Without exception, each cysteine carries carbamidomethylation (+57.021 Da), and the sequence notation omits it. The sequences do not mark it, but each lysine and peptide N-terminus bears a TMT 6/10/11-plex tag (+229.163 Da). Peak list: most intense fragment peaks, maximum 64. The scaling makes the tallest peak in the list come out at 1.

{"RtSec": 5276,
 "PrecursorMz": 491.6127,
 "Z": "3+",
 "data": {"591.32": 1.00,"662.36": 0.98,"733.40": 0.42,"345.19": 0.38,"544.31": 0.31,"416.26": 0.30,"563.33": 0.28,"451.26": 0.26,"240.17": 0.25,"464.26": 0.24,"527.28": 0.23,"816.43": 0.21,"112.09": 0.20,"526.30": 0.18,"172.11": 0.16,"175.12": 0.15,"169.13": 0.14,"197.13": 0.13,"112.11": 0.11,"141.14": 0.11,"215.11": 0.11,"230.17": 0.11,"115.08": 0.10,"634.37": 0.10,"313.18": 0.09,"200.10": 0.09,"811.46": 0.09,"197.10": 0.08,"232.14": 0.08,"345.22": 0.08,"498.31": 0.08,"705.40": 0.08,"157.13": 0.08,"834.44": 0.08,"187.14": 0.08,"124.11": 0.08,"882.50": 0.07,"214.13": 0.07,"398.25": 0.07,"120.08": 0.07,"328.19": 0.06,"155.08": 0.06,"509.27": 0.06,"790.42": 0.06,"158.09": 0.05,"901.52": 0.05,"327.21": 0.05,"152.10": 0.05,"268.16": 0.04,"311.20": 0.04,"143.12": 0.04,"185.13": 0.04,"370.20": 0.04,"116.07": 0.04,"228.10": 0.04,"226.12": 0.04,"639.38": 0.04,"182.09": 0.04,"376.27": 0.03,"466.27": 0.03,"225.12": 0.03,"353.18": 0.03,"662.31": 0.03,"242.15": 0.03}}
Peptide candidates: unassigned

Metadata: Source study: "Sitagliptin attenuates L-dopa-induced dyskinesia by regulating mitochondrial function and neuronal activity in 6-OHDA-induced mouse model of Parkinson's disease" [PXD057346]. The biological source of the sample is Mus musculus. The sample: run type: fraction series; material: striatum; mixed conditions: vehicle + L-dopa and sitagliptin + L-dopa; fraction: fraction 01. The enzyme used for digestion was trypsin. Instrument: Orbitrap Exploris 240 (fragmentation by HCD).